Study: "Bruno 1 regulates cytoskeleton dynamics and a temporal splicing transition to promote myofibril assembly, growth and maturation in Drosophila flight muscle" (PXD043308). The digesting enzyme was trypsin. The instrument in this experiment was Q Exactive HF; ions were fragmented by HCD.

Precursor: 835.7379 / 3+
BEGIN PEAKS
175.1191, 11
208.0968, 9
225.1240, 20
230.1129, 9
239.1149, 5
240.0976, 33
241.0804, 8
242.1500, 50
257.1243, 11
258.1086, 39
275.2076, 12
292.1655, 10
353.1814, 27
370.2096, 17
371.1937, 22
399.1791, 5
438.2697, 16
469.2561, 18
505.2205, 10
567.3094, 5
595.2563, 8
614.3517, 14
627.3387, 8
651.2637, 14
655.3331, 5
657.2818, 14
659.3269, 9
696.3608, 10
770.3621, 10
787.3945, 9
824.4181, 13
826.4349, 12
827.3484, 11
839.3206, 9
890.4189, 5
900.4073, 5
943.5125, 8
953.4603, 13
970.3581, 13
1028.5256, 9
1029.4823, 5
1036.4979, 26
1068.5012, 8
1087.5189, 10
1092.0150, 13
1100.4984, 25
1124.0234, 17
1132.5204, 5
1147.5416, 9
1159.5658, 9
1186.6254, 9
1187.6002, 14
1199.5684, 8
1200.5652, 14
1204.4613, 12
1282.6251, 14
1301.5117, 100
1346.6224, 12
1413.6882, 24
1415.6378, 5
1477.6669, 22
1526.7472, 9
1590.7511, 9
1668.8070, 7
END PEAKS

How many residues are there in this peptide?
Peptide length = 19 residues.

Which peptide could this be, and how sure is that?
* LQQFFNHIMFVM(ox)EQEEYKK, confident

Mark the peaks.
b2+ 242.15 | b3-NH3+ 353.18 | y8-CH4SO+ 1036.50 | y8+ 1100.50 | y11+ 1477.67 | b2-NH3+ 225.12 | b3+ 370.21 | y17-NH3++ 1124.02 | y3+ 438.27 | y10-CH4SO+ 1282.63 | y7+ 953.46 | y6+ 824.42 | y2+ 275.21 | y10+ 1346.62 | y5+ 696.36 | y12+ 1590.75 | y12-CH4SO+ 1526.75 | b9+ 1159.57 | b8+ 1028.53 | y16++ 1068.50 | y9+ 1199.57 | y4+ 567.31 | y17++ 1132.52 | internal FNH 399.18

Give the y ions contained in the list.
y2, y3, y4, y5, y6, y7, y8, y9, y10, y11, y12, y16 and y17.